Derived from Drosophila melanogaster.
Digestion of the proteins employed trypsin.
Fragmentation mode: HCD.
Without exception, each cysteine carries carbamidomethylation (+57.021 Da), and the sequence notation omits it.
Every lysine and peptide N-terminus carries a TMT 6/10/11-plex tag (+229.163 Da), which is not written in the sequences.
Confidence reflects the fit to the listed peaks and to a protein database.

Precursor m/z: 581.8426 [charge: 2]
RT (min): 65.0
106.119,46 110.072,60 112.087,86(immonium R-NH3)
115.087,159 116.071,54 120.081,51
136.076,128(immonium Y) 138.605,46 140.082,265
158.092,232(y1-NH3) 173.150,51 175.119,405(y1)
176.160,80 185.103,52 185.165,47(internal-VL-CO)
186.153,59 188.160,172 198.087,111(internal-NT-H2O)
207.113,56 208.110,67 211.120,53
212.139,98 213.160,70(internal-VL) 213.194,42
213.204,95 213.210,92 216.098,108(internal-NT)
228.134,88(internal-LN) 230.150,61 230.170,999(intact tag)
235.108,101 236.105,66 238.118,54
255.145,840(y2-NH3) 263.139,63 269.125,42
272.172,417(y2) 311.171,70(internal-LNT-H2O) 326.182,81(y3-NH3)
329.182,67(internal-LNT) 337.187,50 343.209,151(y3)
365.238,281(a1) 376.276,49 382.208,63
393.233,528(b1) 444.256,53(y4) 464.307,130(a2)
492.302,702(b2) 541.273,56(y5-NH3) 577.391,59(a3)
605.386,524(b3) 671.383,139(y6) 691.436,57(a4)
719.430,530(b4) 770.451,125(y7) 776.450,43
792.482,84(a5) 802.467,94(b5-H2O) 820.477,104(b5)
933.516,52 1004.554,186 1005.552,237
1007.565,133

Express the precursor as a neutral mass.
1161.671 Da, the result of (m/z minus 1.00728) times 2.

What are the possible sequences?
YVLNTAPR
Probability correct: 0.99

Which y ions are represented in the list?
y1, y2, y3, y4, y6 and y7.